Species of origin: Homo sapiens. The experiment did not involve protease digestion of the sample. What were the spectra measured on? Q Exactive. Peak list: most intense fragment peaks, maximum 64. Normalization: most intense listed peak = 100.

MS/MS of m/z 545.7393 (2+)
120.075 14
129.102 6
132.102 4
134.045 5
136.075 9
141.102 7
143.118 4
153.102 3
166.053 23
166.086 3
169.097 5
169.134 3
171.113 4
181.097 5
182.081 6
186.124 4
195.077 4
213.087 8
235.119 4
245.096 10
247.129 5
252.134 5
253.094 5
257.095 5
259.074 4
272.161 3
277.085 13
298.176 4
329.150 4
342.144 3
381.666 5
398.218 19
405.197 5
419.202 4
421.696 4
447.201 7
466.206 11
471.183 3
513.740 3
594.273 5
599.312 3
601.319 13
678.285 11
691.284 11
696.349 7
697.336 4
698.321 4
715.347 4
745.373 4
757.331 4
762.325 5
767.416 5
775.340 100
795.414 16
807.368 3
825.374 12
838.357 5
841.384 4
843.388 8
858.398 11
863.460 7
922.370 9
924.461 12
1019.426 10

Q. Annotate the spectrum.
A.
182.081,y1 +Y
329.150,y2 +F
466.206,y3 +H
678.285,y5 +PD
775.340,y6 +P
922.370,y7 +M[Oxidation]
1019.426,y8 +P
169.097,b2 +AP
762.325,b7
381.666,b7++
757.331,y6-H2O
252.134,b3-CH4SO
698.321,b7-CH4SO
141.102,a2
513.740,parent-CH4SO++
447.201,int. PPDH
691.284,int. PM[Oxidation]PPDH
136.075,imm(Y)

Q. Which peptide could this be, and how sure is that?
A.
- APM[Oxidation]PPDHFY (99%)